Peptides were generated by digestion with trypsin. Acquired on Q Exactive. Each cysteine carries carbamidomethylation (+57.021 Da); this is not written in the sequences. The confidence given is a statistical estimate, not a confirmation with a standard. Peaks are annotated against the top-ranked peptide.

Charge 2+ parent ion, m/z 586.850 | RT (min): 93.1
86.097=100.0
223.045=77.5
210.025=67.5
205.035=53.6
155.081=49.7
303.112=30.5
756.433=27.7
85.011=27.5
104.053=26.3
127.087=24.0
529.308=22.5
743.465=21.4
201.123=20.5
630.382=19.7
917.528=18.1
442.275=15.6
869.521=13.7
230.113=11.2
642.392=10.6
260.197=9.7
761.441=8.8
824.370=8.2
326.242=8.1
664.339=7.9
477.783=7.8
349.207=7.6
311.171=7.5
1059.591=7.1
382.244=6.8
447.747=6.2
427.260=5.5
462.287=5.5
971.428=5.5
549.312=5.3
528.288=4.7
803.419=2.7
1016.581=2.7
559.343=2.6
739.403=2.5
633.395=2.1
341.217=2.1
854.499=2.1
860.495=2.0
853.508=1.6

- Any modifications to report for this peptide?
  None to report.

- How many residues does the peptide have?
  Length: 11 residues.

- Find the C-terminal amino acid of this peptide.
  Lysine (K).

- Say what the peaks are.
  260.197 -> y2, 559.343 -> y5, 630.382 -> y6, 743.465 -> y7, 201.123 -> b2, 853.508 -> y8-H2O, 854.499 -> y8-NH3, 427.260 -> y8-H2O++, 477.783 -> y9-H2O++, 86.097 -> L/I immonium

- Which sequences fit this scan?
  ISTQLAEAVLK
Probability correct: 99%

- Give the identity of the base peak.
  What appears at m/z 86.097 is L/I immonium, namely the immonium ion of leucine or isoleucine.

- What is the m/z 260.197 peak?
  Peak at m/z 260.197, assigned y2: the last 2 residues (LK), charge 1+.

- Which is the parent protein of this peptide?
  NAD(P)-binding domain-containing protein (rml-5, Q95XM5), residues 12 to 22.